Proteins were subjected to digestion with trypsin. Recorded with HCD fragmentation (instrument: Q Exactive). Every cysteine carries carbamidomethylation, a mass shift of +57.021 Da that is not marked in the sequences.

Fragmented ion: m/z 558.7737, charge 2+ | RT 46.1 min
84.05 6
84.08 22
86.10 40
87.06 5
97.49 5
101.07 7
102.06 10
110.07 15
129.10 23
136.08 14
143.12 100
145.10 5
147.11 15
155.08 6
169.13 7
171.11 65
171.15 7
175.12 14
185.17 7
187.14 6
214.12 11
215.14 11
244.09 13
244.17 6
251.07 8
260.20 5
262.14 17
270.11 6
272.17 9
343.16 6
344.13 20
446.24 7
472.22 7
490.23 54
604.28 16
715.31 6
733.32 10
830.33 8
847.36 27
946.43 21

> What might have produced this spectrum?
AVVNENPMDK, probability 99%

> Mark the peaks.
[(84.05, "immonium E-H2O"), (84.08, "immonium K-NH3"), (87.06, "immonium N"), (102.06, "immonium E"), (129.10, "y1-H2O"), (143.12, "a2"), (147.11, "y1"), (171.11, "b2"), (214.12, "internal VN"), (244.09, "internal NE"), (262.14, "y2"), (343.16, "internal VNE"), (344.13, "internal PMD"), (472.22, "y4-H2O"), (490.23, "y4"), (604.28, "y5"), (715.31, "y6-H2O"), (733.32, "y6"), (830.33, "y7-NH3"), (847.36, "y7"), (946.43, "y8")]

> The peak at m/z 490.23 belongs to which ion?
The ion observed at m/z 490.23 is y4. It represents the last 4 residues (PMDK), charge 1+.

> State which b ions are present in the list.
b2.

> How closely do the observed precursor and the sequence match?
With a calculated m/z of 558.7713, the error comes to +4.2 ppm.